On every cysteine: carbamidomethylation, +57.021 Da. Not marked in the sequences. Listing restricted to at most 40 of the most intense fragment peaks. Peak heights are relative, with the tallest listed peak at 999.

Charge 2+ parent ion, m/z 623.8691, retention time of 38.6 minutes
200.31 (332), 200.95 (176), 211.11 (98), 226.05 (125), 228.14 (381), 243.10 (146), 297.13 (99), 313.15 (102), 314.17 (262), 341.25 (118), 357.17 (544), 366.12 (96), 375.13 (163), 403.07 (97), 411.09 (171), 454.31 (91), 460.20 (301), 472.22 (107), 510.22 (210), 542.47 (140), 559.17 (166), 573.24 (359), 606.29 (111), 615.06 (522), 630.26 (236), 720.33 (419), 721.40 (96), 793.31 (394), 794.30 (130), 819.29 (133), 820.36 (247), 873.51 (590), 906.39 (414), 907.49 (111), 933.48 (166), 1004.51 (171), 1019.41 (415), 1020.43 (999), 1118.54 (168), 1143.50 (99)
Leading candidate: KVILYAPTWR
Conf.: high, 99%
Alternative assignments: none
Elemental formula: C61H95N15O13
Precursor error: +0.2 ppm
Intensity explained: 37%
Cleavages seen: 6 of 9
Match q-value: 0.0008
Protein: Teichoic acid poly(glycerol phosphate) polymerase (tagF, P13485)
Position in protein: 567-576
Taxon: Bacillus subtilis
Identified fragments: 559.17 y4, 630.26 y5, 793.31 y6, 906.39 y7, 1019.41 y8, 510.22 y8²⁺, 1118.54 y9, 228.14 b2, 341.25 b3, 454.31 b4, 211.11 b2-NH3, 313.15 a3, 615.06 precursor-H2O²⁺, 794.30 y6 isotope, 907.49 y7 isotope

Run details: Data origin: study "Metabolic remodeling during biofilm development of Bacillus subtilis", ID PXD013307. Species of origin: Bacillus subtilis subsp. subtilis NCIB 3610 = ATCC 6051 = DSM 10. Experimental condition: strain: NCIB 3610; material: pellicle biofilm cells; time: 28 h. The protease here was trypsin. Fragmentation = HCD. Fragment m/z values are accurate only to about 0.5.